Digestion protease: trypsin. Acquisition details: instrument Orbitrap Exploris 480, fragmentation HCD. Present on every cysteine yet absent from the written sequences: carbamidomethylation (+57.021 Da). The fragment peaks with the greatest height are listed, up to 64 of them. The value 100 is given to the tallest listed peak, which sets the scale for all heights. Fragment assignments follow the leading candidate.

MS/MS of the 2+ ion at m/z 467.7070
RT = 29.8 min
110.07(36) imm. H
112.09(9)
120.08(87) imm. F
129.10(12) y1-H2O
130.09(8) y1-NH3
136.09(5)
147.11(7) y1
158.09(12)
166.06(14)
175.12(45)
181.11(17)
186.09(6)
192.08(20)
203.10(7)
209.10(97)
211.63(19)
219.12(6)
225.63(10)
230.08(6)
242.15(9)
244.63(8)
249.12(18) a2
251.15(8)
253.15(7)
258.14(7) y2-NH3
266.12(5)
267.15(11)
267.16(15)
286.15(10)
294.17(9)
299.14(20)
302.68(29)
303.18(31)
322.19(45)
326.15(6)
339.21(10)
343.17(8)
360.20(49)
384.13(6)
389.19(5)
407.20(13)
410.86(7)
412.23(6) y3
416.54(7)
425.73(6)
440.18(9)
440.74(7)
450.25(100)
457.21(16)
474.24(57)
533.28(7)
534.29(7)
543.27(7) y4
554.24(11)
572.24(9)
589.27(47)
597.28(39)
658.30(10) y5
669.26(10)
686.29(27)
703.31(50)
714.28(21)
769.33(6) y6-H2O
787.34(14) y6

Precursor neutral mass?
933.399 Da, obtained as 2 × (m/z − 1.00728).

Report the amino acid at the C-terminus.
K (lysine).

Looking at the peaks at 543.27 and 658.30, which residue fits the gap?
The peaks are 115.03 apart, matching aspartate (D) with residue mass 115.03.

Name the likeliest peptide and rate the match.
{"FEDMHQK": "near certain"}
Likely also present: AHIQM(+15.99)VNDNGQR/3 at m/z 466.89, with y1 175.12, b2 209.10, b3 322.19, y3 360.20, b4 450.25, y4 474.24, y5 589.27, b5 597.28, y6 703.31